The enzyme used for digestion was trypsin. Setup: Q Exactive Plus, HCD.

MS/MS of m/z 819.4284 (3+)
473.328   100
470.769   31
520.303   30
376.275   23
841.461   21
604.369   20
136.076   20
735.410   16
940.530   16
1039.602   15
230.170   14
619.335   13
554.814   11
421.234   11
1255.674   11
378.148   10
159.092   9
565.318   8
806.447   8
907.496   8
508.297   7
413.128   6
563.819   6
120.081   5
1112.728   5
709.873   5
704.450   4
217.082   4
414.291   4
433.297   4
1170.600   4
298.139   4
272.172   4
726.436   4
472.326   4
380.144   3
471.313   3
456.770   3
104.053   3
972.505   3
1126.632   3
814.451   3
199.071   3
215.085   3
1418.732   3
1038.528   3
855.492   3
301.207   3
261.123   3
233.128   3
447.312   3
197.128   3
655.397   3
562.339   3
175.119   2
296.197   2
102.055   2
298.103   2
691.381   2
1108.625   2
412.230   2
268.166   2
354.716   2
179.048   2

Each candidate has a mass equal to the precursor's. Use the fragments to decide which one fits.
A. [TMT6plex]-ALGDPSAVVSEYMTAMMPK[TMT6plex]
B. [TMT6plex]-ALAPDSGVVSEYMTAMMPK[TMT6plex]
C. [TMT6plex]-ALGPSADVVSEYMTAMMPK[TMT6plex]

C, that is, [TMT6plex]-ALGPSADVVSEYMTAMMPK[TMT6plex]. b and y ions matched: 16 for A, 15 for B and 18 for C.

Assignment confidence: confident, 99%
Fragment annotation:
376.275: y1
473.328: y2
604.369: y3
735.410: y4
806.447: y5
907.496: y6
1038.528: y7
301.207: b1
414.291: b2
471.313: b3
655.397: b5
726.436: b6
841.461: b7
940.530: b8
1039.602: b9
1126.632: b10
1255.674: b11
1418.732: b12
1108.625: b10-H2O
199.071: internal SE-H2O
217.082: internal SE
268.166: internal LGP
380.144: internal SEY
102.055: imm. E
104.053: imm. M
136.076: imm. Y
230.170: whole tag